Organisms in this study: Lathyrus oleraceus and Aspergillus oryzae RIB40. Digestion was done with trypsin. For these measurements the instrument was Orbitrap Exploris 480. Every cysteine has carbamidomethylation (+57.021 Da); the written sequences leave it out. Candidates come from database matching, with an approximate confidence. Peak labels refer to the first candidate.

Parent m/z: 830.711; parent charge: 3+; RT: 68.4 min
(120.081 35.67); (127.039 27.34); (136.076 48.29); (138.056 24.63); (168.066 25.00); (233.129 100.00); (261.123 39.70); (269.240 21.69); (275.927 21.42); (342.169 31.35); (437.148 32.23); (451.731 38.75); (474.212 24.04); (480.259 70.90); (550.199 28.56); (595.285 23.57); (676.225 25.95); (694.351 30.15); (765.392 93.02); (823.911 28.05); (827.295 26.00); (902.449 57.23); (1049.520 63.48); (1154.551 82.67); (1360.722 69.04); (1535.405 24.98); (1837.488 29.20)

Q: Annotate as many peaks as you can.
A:
* 480.259 = y4+
* 595.285 = y5+
* 694.351 = y6+
* 765.392 = y7+
* 902.449 = y8+
* 451.731 = y8++
* 1049.520 = y9+
* 1360.722 = y12+
* 823.911 = y15++
* 261.123 = b2+
* 550.199 = b4+
* 233.129 = a2+
* 437.148 = CEF internal
* 120.081 = imm F
* 136.076 = imm Y

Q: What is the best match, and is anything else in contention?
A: PYCEFM[Oxidation]TANPTIFHAVDGFTR
Match confidence: very strong

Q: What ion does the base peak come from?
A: The peak at m/z 233.129 is the ion a2+, which here means the first 2 residues (PY), charge 1+, minus CO.

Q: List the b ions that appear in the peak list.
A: b2 and b4.

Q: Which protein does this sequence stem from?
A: DNA, SC102 (AO090102000599, Q2U9Z9, Aspergillus oryzae), residues 80 to 100.